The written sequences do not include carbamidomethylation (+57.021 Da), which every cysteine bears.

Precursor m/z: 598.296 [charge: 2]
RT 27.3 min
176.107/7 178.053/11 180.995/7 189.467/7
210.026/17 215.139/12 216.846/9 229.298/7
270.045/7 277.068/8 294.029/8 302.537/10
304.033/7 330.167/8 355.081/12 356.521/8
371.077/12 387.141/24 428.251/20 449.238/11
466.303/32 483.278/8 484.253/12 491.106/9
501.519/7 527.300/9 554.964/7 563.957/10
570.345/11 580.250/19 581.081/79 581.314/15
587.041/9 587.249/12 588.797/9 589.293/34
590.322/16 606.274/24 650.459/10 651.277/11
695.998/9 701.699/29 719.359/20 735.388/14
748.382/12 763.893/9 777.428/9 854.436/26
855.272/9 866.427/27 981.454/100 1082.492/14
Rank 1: ITDFLNEESK, 0.99
Modifications: none
Calculated monoisotopic mass: 1194.5768 Da
Share of listed intensity explained: 29%
Bonds covered: 4 of 9
Order not shown by the fragments: I1-T2, N6-K10
Marked peaks:
  215.139 b2
  330.167 b3
  589.293 parent-H2O++
  590.322 b5
  606.274 y5
  719.359 y6
  866.427 y7
  981.454 y8

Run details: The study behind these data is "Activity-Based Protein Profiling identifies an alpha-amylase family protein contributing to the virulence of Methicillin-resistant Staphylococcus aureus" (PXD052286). In terms of species, the sample is from Staphylococcus aureus. Experimental condition: strain: USA300 JE2; material: cells; medium: tryptic soy agar with 100 mM MgCl2; time: 24 h growth; extract: streptavidin enrichment of probe-labelled proteins. The enzyme used for digestion was trypsin. The fragmentation method was CID, and the measurements were made on LTQ Orbitrap.